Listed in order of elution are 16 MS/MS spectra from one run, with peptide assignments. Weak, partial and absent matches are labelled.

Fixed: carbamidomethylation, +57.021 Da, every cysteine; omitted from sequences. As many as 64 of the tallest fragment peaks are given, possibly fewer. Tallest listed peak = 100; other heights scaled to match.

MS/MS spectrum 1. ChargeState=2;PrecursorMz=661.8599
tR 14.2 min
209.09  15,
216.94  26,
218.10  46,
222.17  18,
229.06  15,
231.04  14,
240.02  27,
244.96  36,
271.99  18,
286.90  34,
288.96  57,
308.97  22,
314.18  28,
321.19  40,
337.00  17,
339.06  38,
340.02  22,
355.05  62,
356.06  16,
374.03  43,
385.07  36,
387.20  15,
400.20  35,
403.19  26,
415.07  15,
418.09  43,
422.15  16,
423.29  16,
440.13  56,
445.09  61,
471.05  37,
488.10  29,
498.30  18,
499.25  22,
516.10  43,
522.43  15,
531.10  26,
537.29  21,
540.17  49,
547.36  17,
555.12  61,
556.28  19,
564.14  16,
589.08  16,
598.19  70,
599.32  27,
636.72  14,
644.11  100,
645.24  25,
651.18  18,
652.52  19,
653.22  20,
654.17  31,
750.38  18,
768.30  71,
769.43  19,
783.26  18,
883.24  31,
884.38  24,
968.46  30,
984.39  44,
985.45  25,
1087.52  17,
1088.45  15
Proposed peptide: (pyro)-QKVTDVEGKHAK - very high
Elemental formula: C57H95N17O19 | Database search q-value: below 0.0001 | Source protein: Elongation factor G (fusA, P0A6N0) | Precursor neutral mass: 1321.705 Da | Residues the ladder does not order: Q1-K2, G8-K9, A11-K12
Interpreted peaks:
y7 768.30
y3 355.05
b5 555.12
b4 440.13
y5 540.17
y2 218.10
y9 984.39
b3 339.06
y7^2+ 385.07
y8 883.24
b6 654.17
b9 968.46
b2 240.02
y9 isotope 985.45
b5 isotope 556.28
y7 isotope 769.43
y6-H2O 651.18
b7 783.26
y3-H2O 337.00
b10-H2O 1087.52
y3 isotope 356.06
b4-H2O 422.15

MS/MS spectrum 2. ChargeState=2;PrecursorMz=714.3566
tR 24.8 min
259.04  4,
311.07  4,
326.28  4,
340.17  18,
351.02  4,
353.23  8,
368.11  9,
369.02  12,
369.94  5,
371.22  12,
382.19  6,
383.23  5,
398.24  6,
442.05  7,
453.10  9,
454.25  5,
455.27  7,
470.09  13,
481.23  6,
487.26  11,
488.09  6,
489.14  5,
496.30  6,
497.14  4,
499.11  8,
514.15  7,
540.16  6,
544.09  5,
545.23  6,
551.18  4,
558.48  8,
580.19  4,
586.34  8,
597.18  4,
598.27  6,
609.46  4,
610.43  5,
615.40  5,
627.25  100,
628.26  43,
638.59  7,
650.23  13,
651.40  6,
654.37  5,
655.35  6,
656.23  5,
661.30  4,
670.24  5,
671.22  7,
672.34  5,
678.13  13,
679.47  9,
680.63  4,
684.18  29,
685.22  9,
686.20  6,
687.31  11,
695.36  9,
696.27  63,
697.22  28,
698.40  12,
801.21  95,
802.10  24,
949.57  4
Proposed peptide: KPSGTGVPPQTTEE - low
Precursor neutral mass: 1426.699 Da
Interpreted peaks:
b7 627.25
y7 801.21
b7 isotope 628.26
y7 isotope 802.10
y6-NH3 687.31
b5-H2O 453.10
b4-NH3 353.23
b7-NH3 610.43
y2-H2O 259.04
b10 949.57
b7-H2O 609.46

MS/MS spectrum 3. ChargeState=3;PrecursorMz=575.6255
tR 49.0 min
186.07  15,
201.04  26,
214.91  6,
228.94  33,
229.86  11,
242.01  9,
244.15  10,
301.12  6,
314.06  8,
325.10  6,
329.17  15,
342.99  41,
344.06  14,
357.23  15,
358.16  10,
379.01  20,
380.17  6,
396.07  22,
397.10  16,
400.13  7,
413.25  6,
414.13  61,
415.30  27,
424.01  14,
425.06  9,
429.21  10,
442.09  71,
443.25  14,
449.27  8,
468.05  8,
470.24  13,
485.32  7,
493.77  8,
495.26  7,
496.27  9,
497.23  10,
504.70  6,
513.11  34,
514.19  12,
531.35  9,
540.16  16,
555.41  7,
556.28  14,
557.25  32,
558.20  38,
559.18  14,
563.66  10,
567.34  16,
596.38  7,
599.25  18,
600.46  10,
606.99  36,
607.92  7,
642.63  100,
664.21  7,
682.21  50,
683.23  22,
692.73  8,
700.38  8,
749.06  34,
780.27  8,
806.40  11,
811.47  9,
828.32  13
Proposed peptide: LDNVATSNSSIEYRR - high
Elemental formula: C71H117N23O27 | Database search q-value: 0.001 | Source protein: LPS-assembly protein LptD (lptD, Q8XA13) | Precursor neutral mass: 1723.855 Da | Residues the ladder does not order: S7-R15
Interpreted peaks:
y11^2+ 642.63
b4 442.09
b3 342.99
y10^2+ 606.99
b5 or y8^2+ 513.11
y13^2+ 749.06
b2 228.94
a2 201.04
b4 isotope 443.25
b4-H2O 424.01
y9^2+ 556.28
y14^2+ 806.40
y2-NH3 314.06
b3-H2O 325.10

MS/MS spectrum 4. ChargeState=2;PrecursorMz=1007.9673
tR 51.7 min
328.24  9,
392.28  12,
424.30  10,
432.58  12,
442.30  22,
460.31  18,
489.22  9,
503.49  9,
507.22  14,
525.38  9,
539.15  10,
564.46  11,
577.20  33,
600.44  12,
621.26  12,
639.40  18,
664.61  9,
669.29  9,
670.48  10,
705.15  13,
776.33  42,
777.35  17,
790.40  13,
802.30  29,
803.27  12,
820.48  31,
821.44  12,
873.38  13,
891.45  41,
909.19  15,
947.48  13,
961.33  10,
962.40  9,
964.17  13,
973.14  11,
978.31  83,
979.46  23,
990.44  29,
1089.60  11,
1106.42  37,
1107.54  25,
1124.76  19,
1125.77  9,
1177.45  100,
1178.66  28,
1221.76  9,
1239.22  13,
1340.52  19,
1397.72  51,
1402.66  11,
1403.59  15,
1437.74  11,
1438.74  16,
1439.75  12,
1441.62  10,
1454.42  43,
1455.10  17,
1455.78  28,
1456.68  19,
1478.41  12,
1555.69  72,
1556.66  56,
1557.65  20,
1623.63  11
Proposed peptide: (ac)-MSFNAKDMTQGGQIASMR - low
Precursor neutral mass: 2013.920 Da
Interpreted peaks:
b14^2+ 776.33
y5 577.20
y8-NH3 802.30
b13 1438.74
y9 947.48
y6 705.15
y8-NH3 isotope 803.27
b13 isotope 1439.75

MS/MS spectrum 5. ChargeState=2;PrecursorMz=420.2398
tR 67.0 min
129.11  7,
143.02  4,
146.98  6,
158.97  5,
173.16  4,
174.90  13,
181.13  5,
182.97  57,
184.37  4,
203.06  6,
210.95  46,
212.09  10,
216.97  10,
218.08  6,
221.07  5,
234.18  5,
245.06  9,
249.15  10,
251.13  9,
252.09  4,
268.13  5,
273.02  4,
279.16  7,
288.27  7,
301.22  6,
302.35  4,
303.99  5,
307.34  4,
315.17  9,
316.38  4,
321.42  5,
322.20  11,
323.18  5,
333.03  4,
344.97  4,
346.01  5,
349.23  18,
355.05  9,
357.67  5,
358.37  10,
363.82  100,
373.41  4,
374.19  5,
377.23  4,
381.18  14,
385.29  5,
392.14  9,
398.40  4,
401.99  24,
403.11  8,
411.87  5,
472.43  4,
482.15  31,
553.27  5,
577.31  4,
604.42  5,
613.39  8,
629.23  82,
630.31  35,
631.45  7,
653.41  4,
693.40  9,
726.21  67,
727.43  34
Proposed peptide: LPFTYAK - very high
Elemental formula: C42H62N8O10 | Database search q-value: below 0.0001 | Source protein: PFL-like enzyme TdcE (tdcE, P42632) | Precursor neutral mass: 838.465 Da | Residues the ladder does not order: Y5-A6
Interpreted peaks:
y6^2+ 363.82
y5 629.23
y6 726.21
a2 182.97
b2 210.95
y5 isotope 630.31
y4 482.15
y3 381.18
b3 358.37
y5^2+ 315.17
b6 693.40
y1-H2O 129.11
y1 146.98

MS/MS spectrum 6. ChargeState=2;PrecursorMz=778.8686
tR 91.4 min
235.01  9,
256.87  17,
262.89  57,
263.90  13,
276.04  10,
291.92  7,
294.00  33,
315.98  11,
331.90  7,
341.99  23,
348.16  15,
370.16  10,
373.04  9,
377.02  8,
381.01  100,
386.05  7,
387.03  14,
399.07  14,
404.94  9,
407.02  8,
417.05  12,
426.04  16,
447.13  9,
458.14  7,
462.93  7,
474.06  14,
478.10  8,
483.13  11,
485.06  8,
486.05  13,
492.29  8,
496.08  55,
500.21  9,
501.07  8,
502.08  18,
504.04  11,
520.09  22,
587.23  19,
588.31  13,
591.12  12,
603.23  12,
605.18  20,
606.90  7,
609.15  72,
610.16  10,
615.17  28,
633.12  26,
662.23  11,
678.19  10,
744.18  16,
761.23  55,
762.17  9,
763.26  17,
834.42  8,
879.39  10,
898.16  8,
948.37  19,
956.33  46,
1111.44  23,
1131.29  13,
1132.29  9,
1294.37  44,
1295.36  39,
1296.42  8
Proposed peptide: KISAQMGYHDYPF - high
Elemental formula: C72H101N17O20S | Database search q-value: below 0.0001 | Source protein: HTH-type transcriptional regulator KdgR (kdgR, P76268) | Precursor neutral mass: 1555.723 Da | Residues the ladder does not order: K1-M6, G7-Y8, H9-D10, P12-F13
Interpreted peaks:
y2 262.89
b11 1294.37
b11 isotope 1295.36
y3 426.04
b10 1131.29
y5 678.19
b8 879.39
a5 500.21
b10 isotope 1132.29
y7 898.16

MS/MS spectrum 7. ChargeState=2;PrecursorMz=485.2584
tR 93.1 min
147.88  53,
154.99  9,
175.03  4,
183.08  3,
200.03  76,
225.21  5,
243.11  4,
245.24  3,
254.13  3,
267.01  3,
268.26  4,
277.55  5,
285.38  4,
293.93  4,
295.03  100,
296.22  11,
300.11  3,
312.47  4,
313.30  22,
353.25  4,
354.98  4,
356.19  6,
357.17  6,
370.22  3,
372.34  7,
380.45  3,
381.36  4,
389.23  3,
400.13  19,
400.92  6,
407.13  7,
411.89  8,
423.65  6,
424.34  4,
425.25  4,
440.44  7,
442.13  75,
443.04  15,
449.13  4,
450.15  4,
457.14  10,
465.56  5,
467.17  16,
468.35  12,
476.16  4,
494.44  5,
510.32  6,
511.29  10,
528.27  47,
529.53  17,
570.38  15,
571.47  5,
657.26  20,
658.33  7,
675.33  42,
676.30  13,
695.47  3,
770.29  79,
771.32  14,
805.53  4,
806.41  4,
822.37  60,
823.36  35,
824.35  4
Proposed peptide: AKISQFFE - very high
Elemental formula: C46H68N10O13 | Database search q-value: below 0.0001 | Source protein: Uridine kinase (udk, P0A8F6) | Precursor neutral mass: 968.502 Da | Residues the ladder does not order: A1-K2
Interpreted peaks:
y2 295.03
y6 770.29
b2 200.03
y3 442.13
b7 822.37
y1 147.88
b5 528.27
b6 675.33
b7 isotope 823.36
b3 313.30
y5 657.26
b4 400.13
y4 570.38
y3 isotope 443.04
y6 isotope 771.32
b6 isotope 676.30
b5-NH3 511.29
b5-H2O 510.32
y4 isotope 571.47
b2-NH3 183.08

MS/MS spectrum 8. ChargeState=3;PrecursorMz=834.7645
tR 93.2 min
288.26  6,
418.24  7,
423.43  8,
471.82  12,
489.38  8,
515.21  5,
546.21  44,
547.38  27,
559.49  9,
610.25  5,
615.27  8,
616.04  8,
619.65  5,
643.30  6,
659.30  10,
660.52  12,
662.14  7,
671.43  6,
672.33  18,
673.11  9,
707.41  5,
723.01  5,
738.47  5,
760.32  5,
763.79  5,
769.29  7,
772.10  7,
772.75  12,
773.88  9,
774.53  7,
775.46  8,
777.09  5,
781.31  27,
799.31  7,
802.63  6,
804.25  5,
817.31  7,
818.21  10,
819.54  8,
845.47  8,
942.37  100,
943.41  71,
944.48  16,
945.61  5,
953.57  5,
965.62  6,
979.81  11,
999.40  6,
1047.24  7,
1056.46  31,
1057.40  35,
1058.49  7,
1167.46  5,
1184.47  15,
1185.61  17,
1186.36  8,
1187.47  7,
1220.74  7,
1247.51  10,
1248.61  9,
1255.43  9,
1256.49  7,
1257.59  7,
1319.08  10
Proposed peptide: KMVEAGQMTATVAQNPADIGATGLK - very high
Elemental formula: C105H180N30O36S2 | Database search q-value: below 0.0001 | Source protein: D-allose-binding periplasmic protein (alsB, P39265) | Precursor neutral mass: 2501.272 Da | Residues the ladder does not order: K1-T9, T11-V12, T22-K25
Interpreted peaks:
y10 942.37
y10 isotope 943.41
y6 546.21
y11 1056.46
b15^2+ 781.31
y12 1184.47
y10^2+ 471.82
y7 659.30
b12 1247.51
b12 isotope 1248.61
y13 1255.43
b6 or b12-NH3^2+ 616.04
y9 845.47
y5 489.38
y4 418.24
b10 1047.24
y13 isotope 1256.49
y8 774.53
y16^2+ 763.79

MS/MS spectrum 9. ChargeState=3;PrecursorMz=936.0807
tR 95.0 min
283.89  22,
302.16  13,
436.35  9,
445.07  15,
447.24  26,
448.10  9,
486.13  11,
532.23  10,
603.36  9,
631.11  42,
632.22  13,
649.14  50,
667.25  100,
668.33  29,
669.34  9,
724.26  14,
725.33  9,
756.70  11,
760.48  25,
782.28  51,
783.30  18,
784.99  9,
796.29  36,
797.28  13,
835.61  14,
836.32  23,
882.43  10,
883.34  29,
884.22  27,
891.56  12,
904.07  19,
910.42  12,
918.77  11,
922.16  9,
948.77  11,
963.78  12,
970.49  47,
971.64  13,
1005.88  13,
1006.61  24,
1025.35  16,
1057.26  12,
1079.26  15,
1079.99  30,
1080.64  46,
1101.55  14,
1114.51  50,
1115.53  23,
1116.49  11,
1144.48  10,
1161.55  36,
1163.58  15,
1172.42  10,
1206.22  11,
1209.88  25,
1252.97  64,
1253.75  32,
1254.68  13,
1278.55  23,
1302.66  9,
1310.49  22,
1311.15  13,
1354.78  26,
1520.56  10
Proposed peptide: VSDPSYFNDFDNKYGSSTDGYATQK - very high
Elemental formula: C123H172N30O46 | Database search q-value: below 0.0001 | Source protein: LPS-assembly protein LptD (lptD, Q8XA13) | Precursor neutral mass: 2805.220 Da | Residues the ladder does not order: V1-S2, P4-S5, N12-Y14, G15-S16, G20-Y21, A22-K25
Interpreted peaks:
y6 667.25
y22^2+ 1252.97
y7 782.28
y11 1114.51
b6 649.14
y9 970.49
b7 796.29
y6 isotope 668.33
y8 883.34
y4 447.24
y14^2+ 760.48
y11 isotope 1115.53
y23^2+ 1310.49
y7 isotope 783.30
b9 1025.35
y19^2+ 1079.26
y18^2+ 1005.88
b3 302.16
y9 isotope 971.64
b7 isotope 797.28
y16^2+ 891.56
y17^2+ 948.77
b16^2+ 918.77
b5 486.13
b10 1172.42
a10 1144.48
y16-H2O^2+ or a8 882.43
y4 isotope 448.10

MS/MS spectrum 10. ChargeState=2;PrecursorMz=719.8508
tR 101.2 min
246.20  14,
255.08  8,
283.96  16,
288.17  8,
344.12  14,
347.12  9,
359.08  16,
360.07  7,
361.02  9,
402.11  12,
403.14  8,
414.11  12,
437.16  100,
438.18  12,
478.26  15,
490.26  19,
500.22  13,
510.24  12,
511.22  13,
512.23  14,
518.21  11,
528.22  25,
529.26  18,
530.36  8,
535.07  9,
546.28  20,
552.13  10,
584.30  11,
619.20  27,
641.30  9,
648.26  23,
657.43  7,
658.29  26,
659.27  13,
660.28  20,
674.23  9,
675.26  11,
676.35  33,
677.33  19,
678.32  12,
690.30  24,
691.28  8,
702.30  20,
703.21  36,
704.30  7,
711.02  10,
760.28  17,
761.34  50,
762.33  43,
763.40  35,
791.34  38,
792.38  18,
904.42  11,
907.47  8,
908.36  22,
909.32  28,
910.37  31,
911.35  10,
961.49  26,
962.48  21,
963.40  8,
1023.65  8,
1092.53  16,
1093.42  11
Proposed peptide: AAGM(ox)MGLTAEMLAR - very high
Elemental formula: C58H103N17O19S3 | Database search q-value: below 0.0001 | Source protein: 3-ketoacyl-CoA thiolase (fadA, Q8X8J4) | Precursor neutral mass: 1437.687 Da | Residues the ladder does not order: A1-M4, A13-R14
Interpreted peaks:
y7 791.34
y5 619.20
y9 961.49
y6 690.30
b7 648.26
y4 490.26
y7 isotope 792.38
y3 359.08
y10 1092.53
b5 478.26
y2 246.20
y8 904.42
y10 isotope 1093.42
precursor-H2O^2+ 711.02
b4 347.12
b6 535.07
y6 isotope 691.28

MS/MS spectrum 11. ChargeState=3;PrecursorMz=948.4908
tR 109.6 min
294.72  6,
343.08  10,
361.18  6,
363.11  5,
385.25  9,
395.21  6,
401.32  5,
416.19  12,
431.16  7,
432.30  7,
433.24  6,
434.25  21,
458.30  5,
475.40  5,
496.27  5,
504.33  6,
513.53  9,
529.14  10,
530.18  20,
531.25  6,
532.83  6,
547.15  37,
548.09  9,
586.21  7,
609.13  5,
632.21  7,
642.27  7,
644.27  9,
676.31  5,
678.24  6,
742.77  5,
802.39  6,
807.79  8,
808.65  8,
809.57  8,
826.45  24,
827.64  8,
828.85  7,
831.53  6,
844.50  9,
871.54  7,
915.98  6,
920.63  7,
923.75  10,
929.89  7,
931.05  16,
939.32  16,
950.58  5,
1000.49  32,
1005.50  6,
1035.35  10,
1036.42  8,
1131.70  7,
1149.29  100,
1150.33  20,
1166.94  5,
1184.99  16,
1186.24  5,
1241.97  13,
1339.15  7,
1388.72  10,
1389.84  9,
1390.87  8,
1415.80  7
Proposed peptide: ITFNAPTVPVVNNVDVKCETNGDAIR - high
Elemental formula: C122H199N35O41S | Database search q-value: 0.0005 | Source protein: Malonyl CoA-acyl carrier protein transacylase (fabD, Q8X8I7) | Precursor neutral mass: 2842.451 Da | Residues the ladder does not order: I1-F3, T7-V8, P9-K17, C18-R26
Interpreted peaks:
y21^2+ 1149.29
b5 547.15
y18^2+ 1000.49
b8-H2O 826.45
b5-NH3 530.18
y22^2+ 1184.99
y23^2+ 1241.97
b5-H2O 529.14
y9 1035.35
b5 isotope 548.09
b6 644.27
b8-H2O isotope 827.64
y9 isotope 1036.42
b4-H2O 458.30

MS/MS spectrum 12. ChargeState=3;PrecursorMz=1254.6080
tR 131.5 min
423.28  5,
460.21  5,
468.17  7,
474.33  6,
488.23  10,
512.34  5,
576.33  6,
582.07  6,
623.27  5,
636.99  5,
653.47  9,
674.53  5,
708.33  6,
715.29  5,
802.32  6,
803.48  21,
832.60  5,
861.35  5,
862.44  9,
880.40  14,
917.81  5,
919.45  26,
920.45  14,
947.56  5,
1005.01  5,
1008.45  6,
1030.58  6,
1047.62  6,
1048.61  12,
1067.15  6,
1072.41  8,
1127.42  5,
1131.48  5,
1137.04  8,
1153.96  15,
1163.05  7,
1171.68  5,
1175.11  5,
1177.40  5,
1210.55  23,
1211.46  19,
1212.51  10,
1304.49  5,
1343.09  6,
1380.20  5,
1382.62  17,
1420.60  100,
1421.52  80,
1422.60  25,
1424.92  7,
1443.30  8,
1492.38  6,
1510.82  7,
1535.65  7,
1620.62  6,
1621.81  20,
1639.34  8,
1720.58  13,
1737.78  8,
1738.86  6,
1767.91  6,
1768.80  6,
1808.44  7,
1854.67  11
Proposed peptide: GAAGTQYDDSNMGQNKVGLSFSLPIYQGGMVNSQVK - high
Elemental formula: C161H253N45O55S2 | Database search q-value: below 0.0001 | Source protein: Outer membrane protein TolC (tolC, P02930) | Precursor neutral mass: 3760.802 Da | Residues the ladder does not order: G1-V17, G18-S20, F21-L23, P24-I25, G29-K36
Interpreted peaks:
y13 1420.60
y13 isotope 1421.52
y9 919.45
y11 1210.55
y9 isotope 920.45
y8 862.44
b17 1737.78
b30-H2O^2+ 1535.65
b6-H2O 468.17
y10-NH3 1030.58
b17 isotope 1738.86
b16-H2O 1620.62
y16 1767.91
y10 1047.62
y16 isotope 1768.80
y9^2+ 460.21
b23^2+ 1171.68
b9-H2O 861.35

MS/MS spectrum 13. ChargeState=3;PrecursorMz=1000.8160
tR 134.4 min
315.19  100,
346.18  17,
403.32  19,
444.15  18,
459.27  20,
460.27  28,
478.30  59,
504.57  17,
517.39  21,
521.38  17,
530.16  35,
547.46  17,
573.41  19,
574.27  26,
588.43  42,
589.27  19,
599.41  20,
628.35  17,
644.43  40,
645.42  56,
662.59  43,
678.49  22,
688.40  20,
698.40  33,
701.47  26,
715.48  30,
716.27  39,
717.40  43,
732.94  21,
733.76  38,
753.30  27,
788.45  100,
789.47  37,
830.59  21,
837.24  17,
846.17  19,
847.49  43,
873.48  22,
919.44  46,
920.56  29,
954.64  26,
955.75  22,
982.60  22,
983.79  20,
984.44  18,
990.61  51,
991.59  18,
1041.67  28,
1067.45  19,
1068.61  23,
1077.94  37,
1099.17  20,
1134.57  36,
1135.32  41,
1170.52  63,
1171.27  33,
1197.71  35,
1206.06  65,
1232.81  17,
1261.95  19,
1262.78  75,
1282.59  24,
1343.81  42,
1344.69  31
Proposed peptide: NSLYLAANGYDVDAWDKNAMSIANVER - very high
Elemental formula: C130H198N36O44S | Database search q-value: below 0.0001 | Source protein: Tellurite methyltransferase (tehB, P25397) | Precursor neutral mass: 2999.426 Da | Residues the ladder does not order: N1-L3, L5-A6, G9-Y10, D11-D16, K17-N18, V25-R27
Interpreted peaks:
b3 315.19
y7 788.45
y21^2+ 1170.52
b4 478.30
y17^3+ or b6-NH3 645.42
y9 990.61
y8 919.44
b8 847.49
y24^2+ 1343.81
y5 588.43
b6-H2O 644.43
y7 isotope 789.47
y19^2+ 1077.94
y20^2+ 1134.57
b7-H2O 715.48
y8 isotope 920.56
b4-H2O or y8^2+ 460.27
b19^2+ 1041.67
y15^3+ or b5-NH3 574.27
y6 701.47
y19-H2O^2+ 1068.61
y4 517.39
y3 403.32
b10 1067.45
y5 isotope 589.27
b5-H2O 573.41
y9 isotope 991.59
y11 1232.81

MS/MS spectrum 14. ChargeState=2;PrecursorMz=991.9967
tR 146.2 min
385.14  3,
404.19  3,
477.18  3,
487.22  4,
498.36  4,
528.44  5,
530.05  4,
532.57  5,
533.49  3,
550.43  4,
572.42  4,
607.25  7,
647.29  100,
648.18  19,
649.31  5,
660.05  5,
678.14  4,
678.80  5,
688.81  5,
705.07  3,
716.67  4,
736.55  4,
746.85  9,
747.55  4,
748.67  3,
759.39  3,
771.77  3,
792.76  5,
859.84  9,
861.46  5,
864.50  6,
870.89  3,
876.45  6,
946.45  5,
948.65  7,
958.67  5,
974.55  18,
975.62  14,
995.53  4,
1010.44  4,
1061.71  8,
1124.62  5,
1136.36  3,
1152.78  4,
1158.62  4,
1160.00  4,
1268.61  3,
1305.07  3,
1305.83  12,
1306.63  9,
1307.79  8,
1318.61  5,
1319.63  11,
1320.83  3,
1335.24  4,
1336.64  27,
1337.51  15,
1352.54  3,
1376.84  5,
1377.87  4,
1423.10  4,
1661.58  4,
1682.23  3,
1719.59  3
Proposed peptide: LQSMM(ox)APFSDLVPEVFR - moderate; LQSM(ox)MAPFSDLVPEVFR - very low
Too few site-determining ions to place the modification firmly.
Source protein: tRNA/tmRNA (uracil-C(5))-methyltransferase (trmA, Q8X723) | Precursor neutral mass: 1981.979 Da
Interpreted peaks for the leading candidate:
y5 647.29
b12 1336.64
y5 isotope 648.18
y8 974.55
b12 isotope 1337.51
y8 isotope 975.62
y11 1305.83
b12-NH3 1319.63
y6 746.85
y7 859.84
y9 1061.71
b5 607.25
y12 1376.84
b10 1124.62
b12-H2O 1318.61
y12 isotope 1377.87
a7 747.55
y4 550.43
b12-NH3 isotope 1320.83

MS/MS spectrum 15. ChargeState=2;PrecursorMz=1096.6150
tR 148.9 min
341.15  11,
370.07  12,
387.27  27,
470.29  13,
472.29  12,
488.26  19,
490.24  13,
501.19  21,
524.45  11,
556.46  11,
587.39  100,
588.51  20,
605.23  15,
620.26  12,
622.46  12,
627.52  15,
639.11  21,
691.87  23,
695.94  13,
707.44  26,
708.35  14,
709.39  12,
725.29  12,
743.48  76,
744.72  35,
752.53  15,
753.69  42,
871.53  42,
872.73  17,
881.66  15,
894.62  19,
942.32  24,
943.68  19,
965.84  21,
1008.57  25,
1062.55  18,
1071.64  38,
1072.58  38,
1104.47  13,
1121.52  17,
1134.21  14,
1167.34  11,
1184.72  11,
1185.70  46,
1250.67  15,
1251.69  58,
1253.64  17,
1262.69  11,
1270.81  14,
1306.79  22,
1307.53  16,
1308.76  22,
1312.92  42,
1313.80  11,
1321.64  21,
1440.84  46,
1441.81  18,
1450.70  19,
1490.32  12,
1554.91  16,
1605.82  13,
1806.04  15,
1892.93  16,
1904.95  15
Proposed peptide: NANPEILQQLEAQGVSILRV - very high
Elemental formula: C95H162N28O31 | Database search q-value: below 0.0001 | Source protein: HTH-type transcriptional regulator UlaR (ulaR, P0A9W2) | Precursor neutral mass: 2191.215 Da | Residues the ladder does not order: N1-N3, P4-L7, G14-V15, S16-I17, L18-V20
Interpreted peaks:
y5 587.39
y7 743.48
y13 1440.84
y12 1312.92
y8 871.53
y10 1071.64
y3 387.27
b9 1008.57
b12 1321.64
y5 isotope 588.51
y13 isotope 1441.81
b10 1121.52
y17 1892.93
b7 752.53
b17 1806.04
b11 1250.67
b15 1605.82
b10-NH3 1104.47
y11 1184.72
y12 isotope 1313.80

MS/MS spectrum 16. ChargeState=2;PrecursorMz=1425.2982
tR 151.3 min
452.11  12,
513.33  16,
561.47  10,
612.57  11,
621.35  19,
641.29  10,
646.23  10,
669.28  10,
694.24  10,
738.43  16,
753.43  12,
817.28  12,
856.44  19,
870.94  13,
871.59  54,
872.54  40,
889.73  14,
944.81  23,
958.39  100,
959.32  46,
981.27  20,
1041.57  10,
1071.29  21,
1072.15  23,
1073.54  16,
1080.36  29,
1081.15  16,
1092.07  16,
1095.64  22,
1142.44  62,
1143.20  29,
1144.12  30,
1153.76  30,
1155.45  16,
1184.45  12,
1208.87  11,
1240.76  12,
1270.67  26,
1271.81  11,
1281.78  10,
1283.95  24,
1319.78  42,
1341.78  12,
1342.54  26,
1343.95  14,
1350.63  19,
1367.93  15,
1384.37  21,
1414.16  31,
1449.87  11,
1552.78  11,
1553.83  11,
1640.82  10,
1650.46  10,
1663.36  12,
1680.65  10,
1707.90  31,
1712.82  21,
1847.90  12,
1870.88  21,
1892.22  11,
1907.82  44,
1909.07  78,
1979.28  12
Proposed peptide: VIAPYPLSTPVADIAAQALSPQGIVAMR - high
Elemental formula: C129H213N33O37S | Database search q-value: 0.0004 | Source protein: Histidinol-phosphate aminotransferase (hisC, P06986) | Precursor neutral mass: 2848.582 Da | Residues the ladder does not order: V1-Y5, L7-T9, P10-V11, D13-A15, P21-Q22, G23-R28
Interpreted peaks:
y9 958.39
y11 1142.44
y8 871.59
y9 isotope 959.32
y19 1907.82
b17 1707.90
y23^2+ 1153.76
y12 1270.67
y10 1071.29
y17^2+ 856.44
y13 1341.78
y12 isotope 1271.81
b6 641.29
y16 1640.82
y6 646.23

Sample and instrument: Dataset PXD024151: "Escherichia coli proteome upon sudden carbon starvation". Origin (species): Escherichia coli. The study compares the proteome of Escherichia coli in exponential growth in LB with cells that were suddenly shifted to carbon-free M9 salts for 4 hours. Each condition has two biological replicates, analysed label-free. Sample details: material: cells. Protease: trypsin. Spectra were recorded on LTQ Orbitrap Elite using CID fragmentation. The fragment scans are low resolution (about ±0.5 m/z).